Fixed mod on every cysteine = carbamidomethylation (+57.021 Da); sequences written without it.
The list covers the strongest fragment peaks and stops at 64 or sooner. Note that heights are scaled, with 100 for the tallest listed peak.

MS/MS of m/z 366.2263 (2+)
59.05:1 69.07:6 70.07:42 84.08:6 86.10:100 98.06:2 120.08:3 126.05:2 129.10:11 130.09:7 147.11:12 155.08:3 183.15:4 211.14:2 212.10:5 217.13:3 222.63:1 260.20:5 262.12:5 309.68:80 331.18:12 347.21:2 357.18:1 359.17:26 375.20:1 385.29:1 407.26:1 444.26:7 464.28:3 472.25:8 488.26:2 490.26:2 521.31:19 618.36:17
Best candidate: IPGGFIK (secure, 99%)
PTMs: none
Monoisotopic mass: 730.4378 Da
Protein match: Polyribonucleotide nucleotidyltransferase (pnp, A0ABM5LWP3)
Protein positions: 73-79
Fragment matches: 147.11 -> y1 | 260.20 -> y2 | 407.26 -> y3 | 464.28 -> y4 | 521.31 -> y5 | 618.36 -> y6 | 309.68 -> y6^2 | 211.14 -> b2 | 472.25 -> b5 | 129.10 -> y1-18 | 130.09 -> y1-17 | 183.15 -> a2 | 444.26 -> a5 | 155.08 -> internal-PG | 212.10 -> internal-PGG | 262.12 -> internal-GGF | 359.17 -> internal-PGGF | 375.20 -> internal-GGFI | 70.07 -> P immonium | 84.08 -> K-17 immonium | 86.10 -> L/I immonium | 120.08 -> F immonium

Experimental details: Taxonomy: Bacillus atrophaeus ATCC 9372. Conditions of this sample: strain: ATCC 9372; material: spores; extract: SDS-PAGE single band, trypsin digest. For digestion, trypsin was used. The spectra were recorded on Q Exactive HF.